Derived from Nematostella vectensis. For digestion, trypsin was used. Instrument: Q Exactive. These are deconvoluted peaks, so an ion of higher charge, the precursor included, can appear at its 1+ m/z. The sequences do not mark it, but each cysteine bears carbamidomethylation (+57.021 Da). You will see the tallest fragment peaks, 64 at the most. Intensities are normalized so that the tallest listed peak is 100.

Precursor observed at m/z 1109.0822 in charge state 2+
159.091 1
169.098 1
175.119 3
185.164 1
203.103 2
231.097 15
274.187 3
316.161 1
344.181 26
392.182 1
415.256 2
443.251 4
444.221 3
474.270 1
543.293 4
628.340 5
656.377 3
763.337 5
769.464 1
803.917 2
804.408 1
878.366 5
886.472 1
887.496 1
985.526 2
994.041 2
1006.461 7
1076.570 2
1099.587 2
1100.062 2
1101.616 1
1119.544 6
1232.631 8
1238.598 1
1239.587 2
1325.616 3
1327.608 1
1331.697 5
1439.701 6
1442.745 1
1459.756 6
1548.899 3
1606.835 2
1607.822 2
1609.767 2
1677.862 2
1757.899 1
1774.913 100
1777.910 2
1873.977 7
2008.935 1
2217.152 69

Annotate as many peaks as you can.
175.119: y1 +R | 274.187: y2 +V | 474.270: y4 +AE | 763.337: y6 +CE | 878.366: y7 +D | 1006.461: y8 +K | 1119.544: y9 +L | 1232.631: y10 +L | 1331.697: y11 +V | 1459.756: y12 +Q | 1606.835: y13 +F | 803.917: y13++ | 1677.862: y14 +A | 1774.913: y15 +P | 1873.977: y16 +V | 994.041: y17++ +L | 231.097: b2 +TE | 344.181: b3 +L | 443.251: b4 +V | 886.472: b8 | 985.526: b9 +V | 1757.899: y15-NH3 | 203.103: a2 | 415.256: a4 | 2217.152: p | 169.098: int(PA) | 444.221: int(PAFQ) | 543.293: int(PAFQV) | 656.377: int(PAFQVL)

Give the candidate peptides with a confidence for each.
TELVPAFQVLLKDCEAEVR
Confidence: confident

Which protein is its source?
Phosphatase PP2A regulatory subunit A/Splicing factor 3B subunit 1-like HEAT repeat domain-containing protein (NEMVEDRAFT_v1g237453, A7SRI7), residues 281 to 299.